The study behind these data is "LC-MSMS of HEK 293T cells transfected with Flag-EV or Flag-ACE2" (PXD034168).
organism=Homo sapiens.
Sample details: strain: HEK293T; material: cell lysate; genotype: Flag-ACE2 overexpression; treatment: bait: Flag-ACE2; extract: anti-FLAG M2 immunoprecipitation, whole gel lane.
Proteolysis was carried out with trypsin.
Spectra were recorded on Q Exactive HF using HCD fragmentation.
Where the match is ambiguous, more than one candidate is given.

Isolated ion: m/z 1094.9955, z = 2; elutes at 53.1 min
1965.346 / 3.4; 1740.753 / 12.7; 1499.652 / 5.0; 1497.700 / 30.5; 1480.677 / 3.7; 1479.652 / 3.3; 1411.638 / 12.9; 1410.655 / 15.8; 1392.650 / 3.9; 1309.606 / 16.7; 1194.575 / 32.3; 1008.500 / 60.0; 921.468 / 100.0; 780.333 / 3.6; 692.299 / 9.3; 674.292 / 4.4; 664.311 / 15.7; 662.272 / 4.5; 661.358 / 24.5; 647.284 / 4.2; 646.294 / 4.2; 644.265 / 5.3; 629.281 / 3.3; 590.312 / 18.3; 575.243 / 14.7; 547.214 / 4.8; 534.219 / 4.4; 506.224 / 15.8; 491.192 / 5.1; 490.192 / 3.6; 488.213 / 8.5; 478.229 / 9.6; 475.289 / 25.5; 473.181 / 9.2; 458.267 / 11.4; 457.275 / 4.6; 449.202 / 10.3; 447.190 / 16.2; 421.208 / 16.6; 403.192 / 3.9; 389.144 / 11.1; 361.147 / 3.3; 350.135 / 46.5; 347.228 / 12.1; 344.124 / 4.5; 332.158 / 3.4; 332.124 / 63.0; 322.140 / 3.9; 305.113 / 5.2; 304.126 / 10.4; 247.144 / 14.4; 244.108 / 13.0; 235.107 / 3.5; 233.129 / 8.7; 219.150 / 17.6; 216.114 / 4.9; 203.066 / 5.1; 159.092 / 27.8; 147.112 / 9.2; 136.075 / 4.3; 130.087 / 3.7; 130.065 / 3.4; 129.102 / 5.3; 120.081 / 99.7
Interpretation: N(+0.98)SFVGWSTDWSPYADQSIK (prob. 99%)
Modified residues: deamidation on N1
Molecular formula: C100H137N23O33
Cleavages seen: 15 of 18
Source protein: Angiotensin-converting enzyme 2 (ACE2, Q9BYF1)
Protein's organism: Homo sapiens
Observed mass: 2187.976 Da
Stretches of unproven order: N1-S2, P12-Y13, S17-I18
Peak labels: y8+ = 921.468, immonium F = 120.081, b3-H2O+ = 332.124, y9+ = 1008.500, b3+ = 350.135, y10+ = 1194.575, y13+ = 1497.700, immonium W = 159.092, y4+ = 475.289, y6+ = 661.358, y5+ = 590.312, internal FV-CO = 219.150, y11+ = 1309.606, a4+ = 421.208, internal PYAD = 447.190, b5+ = 506.224, y12+ = 1410.655, a6+ = 664.311, internal PYADQ = 575.243, internal FV = 247.144, internal GW = 244.108, y3+ = 347.228, y4-NH3+ = 458.267, internal DWS = 389.144, b4+ = 449.202, a5+ = 478.229, b6+ = 692.299, y1+ = 147.112, b5-H2O+ = 488.213, y1-H2O+ = 129.102, b2+ = 203.066, internal GW-CO = 216.114, y4-H2O+ = 457.275, b6-H2O+ = 674.292, immonium Y = 136.075, y11-H2O++ = 646.294, y12-H2O+ = 1392.650, a3+ = 322.140, y1-NH3+ = 130.087, y13-NH3+ = 1480.677, internal WSTD = 490.192, internal SF = 235.107, internal PYA = 332.158